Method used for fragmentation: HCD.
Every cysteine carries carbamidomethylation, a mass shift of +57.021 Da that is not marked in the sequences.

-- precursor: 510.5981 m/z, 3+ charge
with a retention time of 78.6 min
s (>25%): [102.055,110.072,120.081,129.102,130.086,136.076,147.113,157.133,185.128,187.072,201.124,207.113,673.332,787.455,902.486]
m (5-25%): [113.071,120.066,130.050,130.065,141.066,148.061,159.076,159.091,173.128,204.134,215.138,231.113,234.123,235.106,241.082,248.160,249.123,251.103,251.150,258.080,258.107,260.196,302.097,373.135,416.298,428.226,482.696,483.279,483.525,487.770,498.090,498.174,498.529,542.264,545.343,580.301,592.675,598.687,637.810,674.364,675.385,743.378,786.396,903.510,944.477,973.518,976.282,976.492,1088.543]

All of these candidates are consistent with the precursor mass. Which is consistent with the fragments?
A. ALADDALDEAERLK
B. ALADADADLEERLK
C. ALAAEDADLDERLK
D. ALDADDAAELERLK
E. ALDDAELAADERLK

Answer: B
b and y ions matched: 9 for A, 12 for B, 7 for C, 8 for D and 6 for E.

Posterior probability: 0.99
Peak assignments:
102.055  Imm-E
129.102  y1-H2O
130.086  y1-NH3
147.113  y1
157.133  a2
185.128  b2
258.107  internal-ADA
260.196  y2
302.097  internal-DAD
373.135  internal-ADAD
416.298  y3
545.343  y4
580.301  y10²⁺
637.810  y11²⁺
673.332  y12²⁺
787.455  y6
902.486  y7
973.518  y8
1088.543  y9